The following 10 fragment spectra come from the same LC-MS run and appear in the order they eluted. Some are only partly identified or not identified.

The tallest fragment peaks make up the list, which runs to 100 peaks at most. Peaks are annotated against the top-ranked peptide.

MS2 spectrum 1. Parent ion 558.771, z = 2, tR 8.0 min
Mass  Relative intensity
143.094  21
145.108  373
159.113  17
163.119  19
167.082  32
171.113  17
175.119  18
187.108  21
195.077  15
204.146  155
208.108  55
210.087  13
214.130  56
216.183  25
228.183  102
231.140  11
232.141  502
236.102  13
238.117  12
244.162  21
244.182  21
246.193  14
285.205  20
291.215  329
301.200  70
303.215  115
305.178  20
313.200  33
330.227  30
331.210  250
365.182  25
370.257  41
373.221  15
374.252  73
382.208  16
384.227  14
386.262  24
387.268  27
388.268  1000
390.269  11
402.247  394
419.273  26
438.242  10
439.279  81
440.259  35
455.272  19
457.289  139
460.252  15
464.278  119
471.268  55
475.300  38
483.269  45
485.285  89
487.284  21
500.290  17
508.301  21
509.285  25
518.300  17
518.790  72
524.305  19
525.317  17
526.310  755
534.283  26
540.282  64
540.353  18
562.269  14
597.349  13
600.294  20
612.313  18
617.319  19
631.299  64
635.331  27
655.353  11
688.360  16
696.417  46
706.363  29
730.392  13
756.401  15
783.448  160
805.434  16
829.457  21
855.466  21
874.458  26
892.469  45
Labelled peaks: 388.268 y2 | 232.141 b1 | 402.247 b3 | 145.108 tag ion | 291.215 y1 | 331.210 b2 | 204.146 a1 | 457.289 y3-H3PO4 | 303.215 a2 | 374.252 a3 | 631.299 b5-H3PO4 | 370.257 y2-H2O | 313.200 b2-H2O | 617.319 y4-H3PO4 | 171.113 int. VA | 688.360 y5-H3PO4
Peptide call: [+144.1021]-SVAC[+57.0215]S[+79.9663]PK[+144.1021] - 99%
Mods: an iTRAQ 4-plex tag on the N-terminus, carbamidomethylation on C4, phosphorylation on S5 and an iTRAQ 4-plex tag on K7
Species: Homo sapiens

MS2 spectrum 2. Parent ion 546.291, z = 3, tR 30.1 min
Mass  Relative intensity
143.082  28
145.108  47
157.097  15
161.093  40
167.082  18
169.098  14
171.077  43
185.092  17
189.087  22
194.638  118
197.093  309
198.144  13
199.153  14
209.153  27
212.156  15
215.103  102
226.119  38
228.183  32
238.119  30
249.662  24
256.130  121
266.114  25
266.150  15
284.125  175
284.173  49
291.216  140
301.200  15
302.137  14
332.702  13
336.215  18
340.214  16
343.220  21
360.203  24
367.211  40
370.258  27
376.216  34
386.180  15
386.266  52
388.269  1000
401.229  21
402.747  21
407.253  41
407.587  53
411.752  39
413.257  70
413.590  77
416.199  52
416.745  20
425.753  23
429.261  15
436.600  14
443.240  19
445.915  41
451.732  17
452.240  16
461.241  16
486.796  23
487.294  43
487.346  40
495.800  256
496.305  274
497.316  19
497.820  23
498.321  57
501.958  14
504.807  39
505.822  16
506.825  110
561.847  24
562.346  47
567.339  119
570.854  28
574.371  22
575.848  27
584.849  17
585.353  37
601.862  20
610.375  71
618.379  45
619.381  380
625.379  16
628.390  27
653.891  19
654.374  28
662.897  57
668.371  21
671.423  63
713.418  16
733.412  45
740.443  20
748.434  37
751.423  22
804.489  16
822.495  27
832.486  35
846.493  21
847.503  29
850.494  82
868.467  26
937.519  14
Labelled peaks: 388.269 y2 | 619.381 y9-H3PO4++ | 197.093 b2-H2O | 284.125 b3-H2O | 291.216 y1 | 194.638 y2++ | 506.825 y7-H3PO4++ | 215.103 b2 | 671.423 y5 | 662.897 y10-H3PO4++ | 498.321 int. PQK[+144.1021] | 171.077 int. TS-H2O | 445.915 y9+++ | 161.093 int. TS-CO | 226.119 int. PQ | 585.353 int. SPQK[+144.1021] | 570.854 y8-H3PO4++ | 370.258 y2-H2O | 868.467 b7-H3PO4 | 189.087 int. TS | 574.371 y4 | 668.371 y9++ | 740.443 y6-H3PO4 | 167.082 int. SP-H2O | 336.215 y5++ | 185.092 int. SP | 713.418 y11-H3PO4++ | 157.097 int. SP-CO | 302.137 b3
Peptide call: [+42.0106]-ATSPQK[+144.1021]S[+79.9663]PSVPK[+144.1021] - 99%
Mods: acetylation on the N-terminus, an iTRAQ 4-plex tag on K6, phosphorylation on S7 and an iTRAQ 4-plex tag on K12
Species: Homo sapiens

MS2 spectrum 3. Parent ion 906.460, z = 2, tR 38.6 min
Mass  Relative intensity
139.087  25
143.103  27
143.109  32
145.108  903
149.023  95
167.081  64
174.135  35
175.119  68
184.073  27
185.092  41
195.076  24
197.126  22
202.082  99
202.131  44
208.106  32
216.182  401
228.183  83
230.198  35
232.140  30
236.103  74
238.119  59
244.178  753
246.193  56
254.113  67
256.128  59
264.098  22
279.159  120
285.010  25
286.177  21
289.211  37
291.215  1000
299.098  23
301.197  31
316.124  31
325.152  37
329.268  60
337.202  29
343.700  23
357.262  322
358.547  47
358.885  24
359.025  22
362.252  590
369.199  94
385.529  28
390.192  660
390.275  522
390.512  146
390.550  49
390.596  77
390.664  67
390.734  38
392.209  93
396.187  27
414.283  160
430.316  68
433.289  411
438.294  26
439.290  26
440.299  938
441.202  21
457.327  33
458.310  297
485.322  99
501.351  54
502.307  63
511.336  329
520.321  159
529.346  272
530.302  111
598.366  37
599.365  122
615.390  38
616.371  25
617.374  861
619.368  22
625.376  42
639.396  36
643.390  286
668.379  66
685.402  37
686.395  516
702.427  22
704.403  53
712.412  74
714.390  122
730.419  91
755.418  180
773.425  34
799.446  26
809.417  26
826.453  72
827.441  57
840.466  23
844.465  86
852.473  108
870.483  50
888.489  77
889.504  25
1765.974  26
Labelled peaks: 291.215 y1 | 440.299 b3-H2O | 145.108 tag ion | 617.374 y5 | 244.178 b1 | 362.252 y2 | 686.395 y6-H3PO4 | 433.289 y3 | 216.182 a1 | 511.336 b4-H2O | 357.262 b2 | 458.310 b3 | 643.390 b5 | 529.346 b4 | 520.321 y4 | 599.365 y5-H2O | 202.082 int. NS | 730.419 b6 | 844.465 b7 | 712.412 b6-H2O | 826.453 b7-H2O | 430.316 a3 | 167.081 int. PS-H2O | 502.307 y4-H2O | 329.268 a2 | 238.119 int. PSA-H2O | 256.128 int. PSA | 827.441 b7-NH3 | 501.351 a4 | 870.483 y8-H3PO4 | 625.376 b5-H2O | 185.092 int. PS | 773.425 y7-H3PO4 | 316.124 int. NSN | 184.073 int. NS-H2O | 702.427 a6 | 286.177 int. LTA
Peptide call: [+144.1021]-VLTANSNPSS[+79.9663]PSAAK[+144.1021] - 55%; or [+144.1021]-VLTANSNPS[+79.9663]SPSAAK[+144.1021] - 45%
The fragments leave the site open.
Species: Homo sapiens

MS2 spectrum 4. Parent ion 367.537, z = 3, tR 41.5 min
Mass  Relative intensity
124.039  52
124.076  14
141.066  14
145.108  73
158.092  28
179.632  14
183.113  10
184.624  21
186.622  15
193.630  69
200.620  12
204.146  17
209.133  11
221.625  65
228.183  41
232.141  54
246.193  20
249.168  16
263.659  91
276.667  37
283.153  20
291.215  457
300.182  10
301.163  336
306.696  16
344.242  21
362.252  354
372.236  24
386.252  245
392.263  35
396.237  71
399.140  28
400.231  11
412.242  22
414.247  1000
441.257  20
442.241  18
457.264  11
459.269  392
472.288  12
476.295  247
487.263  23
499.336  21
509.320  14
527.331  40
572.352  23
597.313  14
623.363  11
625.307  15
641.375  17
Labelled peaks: 414.247 b3-H3PO4 | 291.215 y1 | 459.269 y3-NH3 | 362.252 y2 | 301.163 b2-H3PO4 | 476.295 y3 | 145.108 tag ion | 232.141 b1 | 527.331 b4-H3PO4 | 399.140 b2 | 572.352 y4-NH3 | 344.242 y2-H2O | 204.146 a1 | 641.375 b5-H3PO4 | 625.307 b4 | 597.313 a4
Peptide call: [+144.1021]-SS[+79.9663]LLNAK[+144.1021] - 85%; or [+144.1021]-SS[+79.9663]ILNAK[+144.1021] - 10%
I/L variants: identical fragment masses.
Mods: an iTRAQ 4-plex tag on the N-terminus, phosphorylation on S2 and an iTRAQ 4-plex tag on K7

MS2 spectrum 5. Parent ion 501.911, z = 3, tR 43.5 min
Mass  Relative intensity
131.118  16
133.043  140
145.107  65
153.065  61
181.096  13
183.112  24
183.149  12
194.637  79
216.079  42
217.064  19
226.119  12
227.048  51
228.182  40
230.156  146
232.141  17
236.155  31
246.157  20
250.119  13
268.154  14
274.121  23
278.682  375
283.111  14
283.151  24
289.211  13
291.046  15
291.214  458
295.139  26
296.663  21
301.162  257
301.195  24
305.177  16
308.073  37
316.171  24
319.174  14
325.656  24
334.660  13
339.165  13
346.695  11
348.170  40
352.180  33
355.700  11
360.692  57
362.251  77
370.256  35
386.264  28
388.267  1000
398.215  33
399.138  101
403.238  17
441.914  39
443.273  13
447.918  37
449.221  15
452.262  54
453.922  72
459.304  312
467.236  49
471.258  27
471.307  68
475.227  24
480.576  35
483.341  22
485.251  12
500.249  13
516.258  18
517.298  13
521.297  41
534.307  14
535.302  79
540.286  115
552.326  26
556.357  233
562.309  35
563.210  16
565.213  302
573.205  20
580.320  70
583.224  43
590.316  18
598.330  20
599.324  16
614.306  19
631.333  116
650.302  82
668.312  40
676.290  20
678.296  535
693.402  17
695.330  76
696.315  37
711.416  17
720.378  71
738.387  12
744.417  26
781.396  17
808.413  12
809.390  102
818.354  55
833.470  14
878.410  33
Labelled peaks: 388.267 y2 | 678.296 b5-H2O | 291.214 y1 | 565.213 b4-H2O | 301.162 b2-H3PO4 | 133.043 Imm-C(cam) | 631.333 y4-CH4SO | 809.390 b6 | 399.138 b2 | 535.302 y3 | 194.637 y2++ | 695.330 y4 | 471.307 y3-CH4SO | 145.107 tag ion | 583.224 b4 | 348.170 y4++ | 308.073 int. C[+57.0215]M[+15.9949] | 370.256 y2-H2O | 480.576 precursor-CH4SO+++ | 398.215 b3-H3PO4 | 236.155 y3-CH4SO++ | 744.417 y5-CH4SO | 316.171 y4-CH4SO++ | 274.121 int. IC[+57.0215] | 598.330 b5-H3PO4 | 711.416 b6-H3PO4 | 781.396 a6 | 232.141 b1 | 268.154 y3++ | 808.413 y5 | 485.251 b4-H3PO4
Peptide call: [+144.1021]-SS[+79.9663]PSIIC[+57.0215]M[+15.9949]PK[+144.1021] - 98%
Mods: an iTRAQ 4-plex tag on the N-terminus, phosphorylation on S2, carbamidomethylation on C7, oxidation on M8 and an iTRAQ 4-plex tag on K10
Species: Homo sapiens

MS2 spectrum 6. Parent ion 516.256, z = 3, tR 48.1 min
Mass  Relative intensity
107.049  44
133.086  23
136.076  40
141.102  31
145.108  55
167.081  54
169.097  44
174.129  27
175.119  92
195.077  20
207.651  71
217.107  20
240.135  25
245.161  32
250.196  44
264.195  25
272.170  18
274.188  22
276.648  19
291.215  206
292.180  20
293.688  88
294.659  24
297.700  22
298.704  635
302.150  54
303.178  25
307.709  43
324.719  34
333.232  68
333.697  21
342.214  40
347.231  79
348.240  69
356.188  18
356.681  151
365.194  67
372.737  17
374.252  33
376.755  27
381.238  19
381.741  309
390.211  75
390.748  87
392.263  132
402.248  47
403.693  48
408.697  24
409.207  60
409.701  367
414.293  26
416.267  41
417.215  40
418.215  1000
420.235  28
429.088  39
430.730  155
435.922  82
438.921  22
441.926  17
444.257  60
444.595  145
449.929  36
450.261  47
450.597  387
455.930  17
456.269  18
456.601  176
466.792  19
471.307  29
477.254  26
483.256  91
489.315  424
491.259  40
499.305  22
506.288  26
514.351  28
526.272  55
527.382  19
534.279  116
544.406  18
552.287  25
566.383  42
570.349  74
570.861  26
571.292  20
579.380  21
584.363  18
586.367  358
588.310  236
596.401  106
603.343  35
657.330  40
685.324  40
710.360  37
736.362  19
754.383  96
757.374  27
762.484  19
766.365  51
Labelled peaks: 489.315 y3 | 586.367 y4 | 291.215 y1 | 392.263 y2 | 534.279 b3 | 293.688 y4++ | 145.108 tag ion | 766.365 b5-H3PO4 | 136.076 Imm-Y | 342.214 y5++ | 374.252 y2-H2O | 245.161 y3++ | 471.307 y3-H2O | 420.235 b2 | 506.288 a3 | 274.188 y1-NH3 | 292.180 b1
Peptide call: [+144.1021]-FQNYS[+79.9663]PPPTK[+144.1021] - 99%
Mods: an iTRAQ 4-plex tag on the N-terminus, phosphorylation on S5 and an iTRAQ 4-plex tag on K10
Species: Homo sapiens

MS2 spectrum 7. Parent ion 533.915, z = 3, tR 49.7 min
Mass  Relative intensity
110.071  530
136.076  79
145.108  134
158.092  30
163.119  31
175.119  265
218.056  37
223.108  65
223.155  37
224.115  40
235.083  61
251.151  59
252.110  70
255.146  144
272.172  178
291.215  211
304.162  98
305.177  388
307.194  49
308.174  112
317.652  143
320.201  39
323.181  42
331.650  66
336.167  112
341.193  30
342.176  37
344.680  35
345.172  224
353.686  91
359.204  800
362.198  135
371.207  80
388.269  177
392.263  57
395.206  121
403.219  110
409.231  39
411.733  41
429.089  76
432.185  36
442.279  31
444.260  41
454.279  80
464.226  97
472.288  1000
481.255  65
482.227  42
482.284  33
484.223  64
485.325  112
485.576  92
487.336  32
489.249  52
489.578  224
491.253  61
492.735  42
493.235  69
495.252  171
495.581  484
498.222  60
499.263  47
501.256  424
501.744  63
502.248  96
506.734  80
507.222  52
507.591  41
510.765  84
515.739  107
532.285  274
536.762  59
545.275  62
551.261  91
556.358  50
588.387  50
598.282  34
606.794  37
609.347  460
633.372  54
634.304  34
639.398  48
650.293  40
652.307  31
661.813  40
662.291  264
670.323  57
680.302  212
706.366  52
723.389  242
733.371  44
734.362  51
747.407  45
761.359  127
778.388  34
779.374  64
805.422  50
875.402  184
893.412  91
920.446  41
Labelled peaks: 472.288 y4 | 359.204 y3 | 110.071 Imm-H | 609.347 y5 | 501.256 precursor-H3PO4+++ | 305.177 y5++ | 175.119 y1 | 723.389 y6 | 680.302 b5-H3PO4 | 272.172 y2 | 255.146 y2-NH3 | 362.198 y6++ | 145.108 tag ion | 395.206 b2 | 308.174 b1 | 403.219 y7-NH3++ | 515.739 b8-H3PO4++ | 464.226 b3-H2O | 551.261 b4-H3PO4 | 893.412 b7-H3PO4 | 353.686 y6-NH3++ | 510.765 y9-H3PO4++ | 454.279 y4-H2O | 136.076 Imm-Y | 252.110 int. NH | 779.374 b6-H3PO4 | 251.151 int. HL | 706.366 y6-NH3 | 411.733 y7++ | 224.115 int. NH-CO | 342.176 y3-NH3 | 223.155 int. HL-CO | 158.092 y1-NH3 | 341.193 y3-H2O
Peptide call: [+144.1021]-YSSS[+79.9663]EVNHLSPR - 90%; or [+144.1021]-YSS[+79.9663]SEVNHLSPR - 5%
The fragments leave the site open.
Mods: an iTRAQ 4-plex tag on the N-terminus and phosphorylation on S4
Species: Homo sapiens

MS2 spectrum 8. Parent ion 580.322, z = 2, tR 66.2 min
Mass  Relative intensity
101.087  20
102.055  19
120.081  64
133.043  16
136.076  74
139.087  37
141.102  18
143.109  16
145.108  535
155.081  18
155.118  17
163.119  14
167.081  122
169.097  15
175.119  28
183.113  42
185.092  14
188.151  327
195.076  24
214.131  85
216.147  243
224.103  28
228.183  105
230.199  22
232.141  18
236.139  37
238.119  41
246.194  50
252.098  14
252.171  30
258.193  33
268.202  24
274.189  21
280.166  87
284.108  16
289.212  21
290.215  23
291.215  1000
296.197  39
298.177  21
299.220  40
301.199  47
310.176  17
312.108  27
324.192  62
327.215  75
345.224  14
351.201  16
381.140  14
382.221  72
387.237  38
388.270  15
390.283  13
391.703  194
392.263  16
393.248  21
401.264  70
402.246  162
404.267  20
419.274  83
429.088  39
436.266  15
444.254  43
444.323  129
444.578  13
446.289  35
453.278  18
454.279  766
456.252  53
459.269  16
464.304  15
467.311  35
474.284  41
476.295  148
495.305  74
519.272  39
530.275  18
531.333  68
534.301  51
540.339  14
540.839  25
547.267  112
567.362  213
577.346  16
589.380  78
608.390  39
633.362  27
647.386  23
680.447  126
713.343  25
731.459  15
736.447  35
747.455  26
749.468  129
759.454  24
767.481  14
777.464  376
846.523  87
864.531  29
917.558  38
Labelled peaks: 291.215 y1 | 454.279 y2 | 145.108 tag ion | 188.151 a1 | 216.147 b1 | 567.362 y3 | 749.468 y5-H3PO4 | 680.447 y4 | 846.523 y6-H3PO4 | 495.305 b4-H3PO4 | 136.076 Imm-Y | 382.221 b3-H3PO4 | 531.333 precursor-H3PO4++ | 608.390 b5-H3PO4 | 274.189 y1-NH3 | 436.266 y2-H2O
Peptide call: [+144.1021]-APS[+79.9663]LLYK[+144.1021] - 99%
Mods: an iTRAQ 4-plex tag on the N-terminus, phosphorylation on S3 and an iTRAQ 4-plex tag on K7
Species: Homo sapiens

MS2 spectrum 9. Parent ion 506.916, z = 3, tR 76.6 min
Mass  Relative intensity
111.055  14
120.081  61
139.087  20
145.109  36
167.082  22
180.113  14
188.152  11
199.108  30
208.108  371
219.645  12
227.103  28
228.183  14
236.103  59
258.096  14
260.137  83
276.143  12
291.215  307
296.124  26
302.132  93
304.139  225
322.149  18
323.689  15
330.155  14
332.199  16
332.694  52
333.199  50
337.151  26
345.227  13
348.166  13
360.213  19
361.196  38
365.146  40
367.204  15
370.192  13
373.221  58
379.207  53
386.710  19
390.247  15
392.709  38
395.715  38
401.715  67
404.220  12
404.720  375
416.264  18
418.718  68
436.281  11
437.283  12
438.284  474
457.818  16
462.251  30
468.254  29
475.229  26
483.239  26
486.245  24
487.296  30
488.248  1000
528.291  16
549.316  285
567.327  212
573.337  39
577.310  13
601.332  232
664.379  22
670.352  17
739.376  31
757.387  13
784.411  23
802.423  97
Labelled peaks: 488.248 b3 | 438.284 y2 | 291.215 y1 | 549.316 y3-H2O | 601.332 b4 | 567.327 y3 | 260.137 b1 | 120.081 Imm-F | 373.221 b2 | 332.694 y4++ | 573.337 a4 | 145.109 tag ion | 199.108 int. PE-CO | 227.103 int. PE | 664.379 y4 | 670.352 b5-H2O | 323.689 y4-H2O++ | 367.204 y5-H3PO4++ | 757.387 b6-H3PO4 | 345.227 a2 | 219.645 y2++
Peptide call: [+144.1021]-DIDISS[+79.9663]PEFK[+144.1021] - 90%; or [+144.1021]-DIDIS[+79.9663]SPEFK[+144.1021] - 5%
The fragments leave the site open.
Mods: an iTRAQ 4-plex tag on the N-terminus, phosphorylation on S6 and an iTRAQ 4-plex tag on K10
Species: Homo sapiens

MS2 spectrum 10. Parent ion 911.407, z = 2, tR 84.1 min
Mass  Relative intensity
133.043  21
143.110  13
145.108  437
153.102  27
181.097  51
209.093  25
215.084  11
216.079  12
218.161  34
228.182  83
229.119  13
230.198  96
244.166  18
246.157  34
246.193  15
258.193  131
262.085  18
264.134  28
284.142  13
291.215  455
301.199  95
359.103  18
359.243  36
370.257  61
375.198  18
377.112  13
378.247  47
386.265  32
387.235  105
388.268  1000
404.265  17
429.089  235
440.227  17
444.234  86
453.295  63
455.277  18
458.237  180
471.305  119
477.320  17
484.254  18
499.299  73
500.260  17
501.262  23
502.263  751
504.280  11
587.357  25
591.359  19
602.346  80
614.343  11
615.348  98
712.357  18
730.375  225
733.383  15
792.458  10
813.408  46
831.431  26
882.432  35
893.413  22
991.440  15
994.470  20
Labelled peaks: 388.268 y2 | 502.263 b3 | 291.215 y1 | 145.108 tag ion | 730.375 b5 | 258.193 b1 | 471.305 y3-H3PO4 | 387.235 b2 | 615.348 b4 | 230.198 a1 | 602.346 y4-H3PO4 | 370.257 y2-H2O | 813.408 b6-H2O | 359.243 a2 | 587.357 a4 | 893.413 y6-H3PO4 | 133.043 Imm-C(cam) | 994.470 y7-H3PO4 | 262.085 int. TC[+57.0215] | 484.254 b3-H2O | 359.103 int. DTC[+57.0215]-H2O | 733.383 y5-H3PO4 | 377.112 int. DTC[+57.0215] | 229.119 int. DL
Peptide call: [+144.1021]-LEDLDTC[+57.0215]MMT[+79.9663]PK[+144.1021] - 99%
Mods: an iTRAQ 4-plex tag on the N-terminus, carbamidomethylation on C7, phosphorylation on T10 and an iTRAQ 4-plex tag on K12
Species: Homo sapiens

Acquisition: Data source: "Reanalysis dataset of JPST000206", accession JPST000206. The material is from Homo sapiens. Recorded for this sample: strain: HCT116; material: cells; extract: IMAC phosphopeptide enrichment; itraq mix: metastatic clone (116, 117) and non-metastatic parent clone (114, 115). Protein cleavage by trypsin. Instrument for these spectra: LTQ Orbitrap Velos.